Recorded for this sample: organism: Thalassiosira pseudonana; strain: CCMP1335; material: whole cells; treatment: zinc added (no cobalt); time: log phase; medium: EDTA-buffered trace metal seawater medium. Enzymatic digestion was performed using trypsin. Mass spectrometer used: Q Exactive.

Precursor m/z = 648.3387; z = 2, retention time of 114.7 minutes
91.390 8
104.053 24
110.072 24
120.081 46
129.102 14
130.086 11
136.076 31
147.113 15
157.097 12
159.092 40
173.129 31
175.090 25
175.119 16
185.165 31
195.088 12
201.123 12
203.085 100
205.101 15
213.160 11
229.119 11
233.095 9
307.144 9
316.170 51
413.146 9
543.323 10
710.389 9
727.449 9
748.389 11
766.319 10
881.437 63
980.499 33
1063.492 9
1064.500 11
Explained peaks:
147.113 y1 +K
881.437 y9
980.499 y10 +V
203.085 b2 +MA
316.170 b3 +L
129.102 y1-H2O
130.086 y1-NH3
175.090 a2
157.097 int VG
173.129 int VT-CO
185.165 int LV-CO
201.123 int VT
213.160 int LV
104.053 immonium M
136.076 immonium Y
Proposed sequence: MALVGDAAGYVTK, probability 90%
Calculated monoisotopic mass: 1294.6591 Da; Share of listed intensity explained: 63%; Source protein: Geranylgeranyl diphosphate reductase, chloroplastic (THAPSDRAFT_10234, B8CDB3); Position in protein: 278-290; Precursor neutral mass: 1294.663 Da; Residues the ladder does not order: M1-A2, G5-T12